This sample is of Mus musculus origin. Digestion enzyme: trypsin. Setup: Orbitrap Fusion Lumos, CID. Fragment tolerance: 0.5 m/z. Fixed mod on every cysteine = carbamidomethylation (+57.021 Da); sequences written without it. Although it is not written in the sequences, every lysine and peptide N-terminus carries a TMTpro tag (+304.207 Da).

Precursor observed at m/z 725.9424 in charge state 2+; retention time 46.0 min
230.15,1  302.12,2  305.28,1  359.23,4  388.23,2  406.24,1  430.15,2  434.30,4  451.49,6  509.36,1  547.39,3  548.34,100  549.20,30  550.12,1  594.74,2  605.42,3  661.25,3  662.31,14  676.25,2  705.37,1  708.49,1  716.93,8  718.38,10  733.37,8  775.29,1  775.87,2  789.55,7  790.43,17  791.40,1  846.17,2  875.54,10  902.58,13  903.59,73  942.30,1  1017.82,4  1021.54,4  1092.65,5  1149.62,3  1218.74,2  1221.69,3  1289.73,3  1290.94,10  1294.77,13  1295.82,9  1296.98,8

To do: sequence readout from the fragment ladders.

The neutral mass of the precursor (m/z 725.9424, 2+) is 1449.870 Da.

y ladder, read from the C-terminal end, beginning with water plus a proton (19.018):
y1 451.49: +432.47 = K(+304.21)
y2 548.34: +96.85 = P
y3 661.25: +112.91 = L/I
y4 718.38: +57.13 = G
y5 789.55: +71.17 = A
y6 902.58: +113.03 = L/I
y7 1017.82: +115.24 = D
Step from the final y ion to the whole peptide (MH+): 433.06 = E with the terminal +304.21

From the N-terminus, the b series, with one proton (1.007) as its origin:
b? 662.31: +661.30 = unidentified residues
b? 733.37: +71.06 = A
b? 790.43: +57.06 = G
b? 903.59: +113.16 = L/I
The last b ion falls 529.28 short of MH+ minus water, which corresponds to a gap (could be K(+304.21) + P, in either order)

EDLAGIPK, calculated mass 1449.869 Da, is the peptide that was matched. These steps cannot tell L from I.

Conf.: 0.99
Assignments:
- 451.49: y1
- 548.34: y2
- 661.25: y3
- 718.38: y4
- 789.55: y5
- 902.58: y6
- 1017.82: y7
- 662.31: b3
- 733.37: b4
- 790.43: b5
- 903.59: b6
- 875.54: a6
- 716.93: p-H2O^2+
- 791.40: b5 isotope